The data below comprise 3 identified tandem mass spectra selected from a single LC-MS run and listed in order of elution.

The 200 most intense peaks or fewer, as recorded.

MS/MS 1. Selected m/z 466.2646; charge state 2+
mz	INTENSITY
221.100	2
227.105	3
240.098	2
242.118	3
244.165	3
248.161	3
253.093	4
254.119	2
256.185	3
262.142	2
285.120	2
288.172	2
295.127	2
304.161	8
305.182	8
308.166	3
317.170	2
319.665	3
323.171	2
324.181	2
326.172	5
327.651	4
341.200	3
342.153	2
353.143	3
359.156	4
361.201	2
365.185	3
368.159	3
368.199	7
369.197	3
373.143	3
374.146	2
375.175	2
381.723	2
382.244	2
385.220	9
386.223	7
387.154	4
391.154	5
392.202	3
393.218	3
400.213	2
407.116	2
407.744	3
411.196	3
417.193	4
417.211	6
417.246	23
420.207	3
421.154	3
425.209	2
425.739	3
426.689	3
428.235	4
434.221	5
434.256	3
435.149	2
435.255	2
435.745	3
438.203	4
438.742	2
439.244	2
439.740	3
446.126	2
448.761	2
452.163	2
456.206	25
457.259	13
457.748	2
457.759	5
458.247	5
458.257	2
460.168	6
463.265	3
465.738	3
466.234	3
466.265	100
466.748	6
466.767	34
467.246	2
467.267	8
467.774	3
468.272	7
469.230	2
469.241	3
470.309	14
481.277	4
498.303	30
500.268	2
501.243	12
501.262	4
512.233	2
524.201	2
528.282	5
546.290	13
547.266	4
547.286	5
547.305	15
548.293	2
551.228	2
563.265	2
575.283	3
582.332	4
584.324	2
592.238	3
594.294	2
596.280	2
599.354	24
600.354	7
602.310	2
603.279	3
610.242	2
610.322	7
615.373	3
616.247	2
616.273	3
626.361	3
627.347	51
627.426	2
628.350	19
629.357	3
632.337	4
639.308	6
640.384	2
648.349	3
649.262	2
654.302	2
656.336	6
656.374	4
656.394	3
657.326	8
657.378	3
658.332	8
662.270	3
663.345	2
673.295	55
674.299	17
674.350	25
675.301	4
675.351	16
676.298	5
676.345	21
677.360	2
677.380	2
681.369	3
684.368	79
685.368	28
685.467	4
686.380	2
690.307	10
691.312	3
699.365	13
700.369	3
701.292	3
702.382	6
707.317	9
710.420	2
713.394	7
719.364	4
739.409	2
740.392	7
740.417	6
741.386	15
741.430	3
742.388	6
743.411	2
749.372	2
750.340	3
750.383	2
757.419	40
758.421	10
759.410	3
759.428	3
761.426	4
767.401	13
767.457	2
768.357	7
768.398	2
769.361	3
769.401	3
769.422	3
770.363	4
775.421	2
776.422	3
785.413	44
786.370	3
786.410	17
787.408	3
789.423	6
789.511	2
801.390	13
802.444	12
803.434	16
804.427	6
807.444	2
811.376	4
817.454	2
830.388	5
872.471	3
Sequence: RVELEGTK
Confidence: fairly high
Chemical formula: C39H70N12O14
Mass error: +1.3 ppm
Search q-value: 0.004
Neutral mass: 930.515 Da
Fragment ions: {"248.16": "y2", "305.18": "y3", "385.22": "b3", "417.19": "y4-NH3", "434.22": "y4", "457.26": "precursor-H2O^2", "457.75": "precursor-NH3^2", "457.76": "precursor-H2O^2 iso1", "458.26": "precursor-H2O^2 iso2", "466.27": "precursor^2", "466.77": "precursor^2 iso1", "467.27": "precursor^2 iso2", "470.31": "a4", "481.28": "b4-NH3", "498.30": "b4", "547.31": "y5", "599.35": "a5", "600.35": "a5 iso1", "610.32": "b5-NH3", "627.35": "b5", "628.35": "b5 iso1", "629.36": "b5 iso2", "656.37": "a6", "657.38": "a6 iso1", "676.35": "y6", "684.37": "b6", "685.37": "b6 iso1", "757.42": "y7-H2O", "758.42": "y7-H2O iso1", "759.43": "y7-H2O iso2", "767.40": "b7-H2O", "768.40": "b7-H2O iso1", "775.42": "y7", "785.41": "b7", "786.41": "b7 iso1", "787.41": "b7 iso2"}

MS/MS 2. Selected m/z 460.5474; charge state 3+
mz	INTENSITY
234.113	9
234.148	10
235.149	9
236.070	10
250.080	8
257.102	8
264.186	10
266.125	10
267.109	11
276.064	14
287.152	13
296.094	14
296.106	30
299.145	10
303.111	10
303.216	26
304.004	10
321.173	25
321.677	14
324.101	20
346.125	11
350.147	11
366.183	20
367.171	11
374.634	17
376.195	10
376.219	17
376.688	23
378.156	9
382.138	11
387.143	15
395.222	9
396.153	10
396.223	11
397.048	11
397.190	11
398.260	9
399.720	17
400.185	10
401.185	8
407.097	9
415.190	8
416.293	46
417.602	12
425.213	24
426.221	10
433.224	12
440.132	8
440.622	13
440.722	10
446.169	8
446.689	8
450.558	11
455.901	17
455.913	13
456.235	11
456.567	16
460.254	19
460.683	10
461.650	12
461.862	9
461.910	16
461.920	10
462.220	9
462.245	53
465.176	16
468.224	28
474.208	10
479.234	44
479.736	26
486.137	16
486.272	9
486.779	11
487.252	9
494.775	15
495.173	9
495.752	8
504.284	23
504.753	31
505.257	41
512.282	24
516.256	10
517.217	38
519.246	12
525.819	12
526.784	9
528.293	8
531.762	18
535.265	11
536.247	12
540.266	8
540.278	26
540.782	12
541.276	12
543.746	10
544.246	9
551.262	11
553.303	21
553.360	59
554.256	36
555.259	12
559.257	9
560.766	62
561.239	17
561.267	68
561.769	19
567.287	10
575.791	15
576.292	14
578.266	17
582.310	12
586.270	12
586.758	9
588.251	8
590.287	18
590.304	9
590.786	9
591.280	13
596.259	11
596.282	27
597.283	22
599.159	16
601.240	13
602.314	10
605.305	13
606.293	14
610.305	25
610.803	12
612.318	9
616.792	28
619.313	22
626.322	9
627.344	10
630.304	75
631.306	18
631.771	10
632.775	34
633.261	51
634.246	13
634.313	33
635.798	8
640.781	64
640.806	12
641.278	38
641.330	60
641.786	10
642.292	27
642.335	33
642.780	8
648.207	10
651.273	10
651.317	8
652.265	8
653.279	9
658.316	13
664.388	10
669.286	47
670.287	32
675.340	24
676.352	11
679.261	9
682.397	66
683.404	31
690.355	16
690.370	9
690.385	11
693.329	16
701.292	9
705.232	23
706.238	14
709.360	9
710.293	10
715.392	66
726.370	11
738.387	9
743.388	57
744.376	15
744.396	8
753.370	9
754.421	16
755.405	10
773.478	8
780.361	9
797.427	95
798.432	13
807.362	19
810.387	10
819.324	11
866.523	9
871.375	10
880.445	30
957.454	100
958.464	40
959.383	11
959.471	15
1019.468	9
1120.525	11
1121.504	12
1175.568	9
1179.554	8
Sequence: VC[+57.0215]YC[+57.0215]DEHIKR
Confidence: high
Chemical formula: C57H90N18O18S2
Mass error: +5.9 ppm
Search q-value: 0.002
Neutral mass: 1378.620 Da
Fragment ions: {"303.22": "y2", "382.14": "internal-DEH", "416.29": "y3", "479.23": "y7^2", "479.74": "y7^2 iso1", "553.36": "y4", "560.77": "y8^2", "561.27": "y8^2 iso1", "561.77": "y8^2 iso2", "599.16": "internal-C[+57.0215]YC[+57.0215]D", "631.77": "y9-H2O^2", "640.78": "y9^2", "641.28": "y9^2 iso1", "664.39": "y5-H2O", "682.40": "y5", "683.40": "y5 iso1", "797.43": "y6", "798.43": "y6 iso1", "957.45": "y7", "958.46": "y7 iso1", "959.47": "y7 iso2", "1120.53": "y8"}

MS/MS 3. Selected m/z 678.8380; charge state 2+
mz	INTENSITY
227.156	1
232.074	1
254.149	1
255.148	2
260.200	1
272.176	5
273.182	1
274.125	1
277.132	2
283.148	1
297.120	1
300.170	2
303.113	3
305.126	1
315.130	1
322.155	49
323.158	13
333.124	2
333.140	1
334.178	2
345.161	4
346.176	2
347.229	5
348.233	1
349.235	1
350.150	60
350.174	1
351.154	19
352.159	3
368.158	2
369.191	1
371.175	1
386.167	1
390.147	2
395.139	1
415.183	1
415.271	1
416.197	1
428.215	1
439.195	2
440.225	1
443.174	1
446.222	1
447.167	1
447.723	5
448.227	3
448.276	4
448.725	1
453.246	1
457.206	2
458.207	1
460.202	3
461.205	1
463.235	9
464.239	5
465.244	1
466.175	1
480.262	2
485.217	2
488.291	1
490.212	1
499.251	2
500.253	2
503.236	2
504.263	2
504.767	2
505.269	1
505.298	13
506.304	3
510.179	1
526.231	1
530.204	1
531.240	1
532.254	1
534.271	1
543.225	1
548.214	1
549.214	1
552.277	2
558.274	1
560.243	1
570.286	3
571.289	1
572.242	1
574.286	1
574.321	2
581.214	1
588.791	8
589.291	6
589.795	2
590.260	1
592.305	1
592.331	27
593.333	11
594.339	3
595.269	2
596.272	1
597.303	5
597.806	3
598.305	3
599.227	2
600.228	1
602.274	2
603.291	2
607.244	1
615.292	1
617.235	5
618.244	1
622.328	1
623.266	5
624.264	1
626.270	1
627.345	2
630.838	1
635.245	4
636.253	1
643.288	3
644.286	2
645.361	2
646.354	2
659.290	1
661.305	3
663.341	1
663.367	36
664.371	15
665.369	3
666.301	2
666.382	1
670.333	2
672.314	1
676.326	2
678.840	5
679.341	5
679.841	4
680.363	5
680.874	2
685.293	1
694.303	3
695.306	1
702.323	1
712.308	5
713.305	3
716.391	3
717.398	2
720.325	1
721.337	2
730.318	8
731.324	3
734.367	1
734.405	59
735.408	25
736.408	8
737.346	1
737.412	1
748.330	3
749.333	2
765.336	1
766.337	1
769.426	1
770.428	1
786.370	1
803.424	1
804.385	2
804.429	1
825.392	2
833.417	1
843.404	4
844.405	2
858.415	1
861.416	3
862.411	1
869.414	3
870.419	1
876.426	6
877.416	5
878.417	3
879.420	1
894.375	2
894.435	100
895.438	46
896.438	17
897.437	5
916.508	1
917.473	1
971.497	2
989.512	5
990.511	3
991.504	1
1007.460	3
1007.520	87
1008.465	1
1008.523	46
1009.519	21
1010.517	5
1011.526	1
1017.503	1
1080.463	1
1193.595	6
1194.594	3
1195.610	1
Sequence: YWLC[+57.0215]AASGTSIK
Confidence: high
Chemical formula: C61H93N15O18S
Mass error: +5.2 ppm
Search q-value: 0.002
Neutral mass: 1355.661 Da
Fragment ions: {"232.07": "internal-C[+57.0215]A", "260.20": "y2", "272.18": "internal-WL-CO", "273.18": "internal-WL-CO iso1", "300.17": "internal-WL", "303.11": "internal-C[+57.0215]AA", "322.16": "a2", "323.16": "a2 iso1", "333.14": "internal-SGTS", "345.16": "internal-LC[+57.0215]A", "347.23": "y3", "348.23": "y3 iso1", "350.15": "b2", "351.15": "b2 iso1", "352.16": "b2 iso2", "390.15": "internal-C[+57.0215]AAS", "416.20": "internal-LC[+57.0215]AA", "447.72": "y9^2", "448.23": "y9^2 iso1", "448.28": "y4", "448.73": "y9^2 iso2", "460.20": "internal-WLC[+57.0215]", "461.21": "internal-WLC[+57.0215] iso1", "463.24": "b3", "464.24": "b3 iso1", "465.24": "b3 iso2", "504.26": "y10^2", "504.77": "y10^2 iso1", "505.27": "y10^2 iso2", "505.30": "y5", "506.30": "y5 iso1", "531.24": "internal-WLC[+57.0215]A", "574.32": "y6-H2O", "588.79": "y11-NH3^2", "589.29": "y11-NH3^2 iso1", "589.80": "y11-NH3^2 iso2", "592.33": "y6", "593.33": "y6 iso1", "594.34": "y6 iso2", "595.27": "a4", "596.27": "a4 iso1", "597.30": "y11^2", "597.81": "y11^2 iso1", "598.31": "y11^2 iso2", "623.27": "b4", "624.26": "b4 iso1", "645.36": "y7-H2O", "663.37": "y7", "664.37": "y7 iso1", "665.37": "y7 iso2", "678.84": "precursor^2", "679.34": "precursor^2 iso1", "679.84": "precursor^2 iso2", "694.30": "b5", "695.31": "b5 iso1", "716.39": "y8-H2O", "717.40": "y8-H2O iso1", "734.41": "y8", "735.41": "y8 iso1", "736.41": "y8 iso2", "737.35": "a6", "737.41": "y8 iso3", "765.34": "b6", "766.34": "b6 iso1", "876.43": "y9-H2O", "877.42": "y9-NH3", "878.42": "y9-NH3 iso1", "879.42": "y9-NH3 iso2", "894.44": "y9", "895.44": "y9 iso1", "896.44": "y9 iso2", "897.44": "y9 iso3", "989.51": "y10-H2O", "990.51": "y10-H2O iso1", "1007.52": "y10", "1008.52": "y10 iso1", "1009.52": "y10 iso2", "1010.52": "y10 iso3", "1193.60": "y11", "1194.59": "y11 iso1"}

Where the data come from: Material from Adineta vaga was analysed. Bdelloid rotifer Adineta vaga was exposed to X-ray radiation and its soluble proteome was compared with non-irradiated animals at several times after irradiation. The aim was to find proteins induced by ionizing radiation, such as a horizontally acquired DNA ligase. Sample conditions: material: whole animal soluble protein extract. Digestion protease: trypsin. Instrument: timsTOF Pro.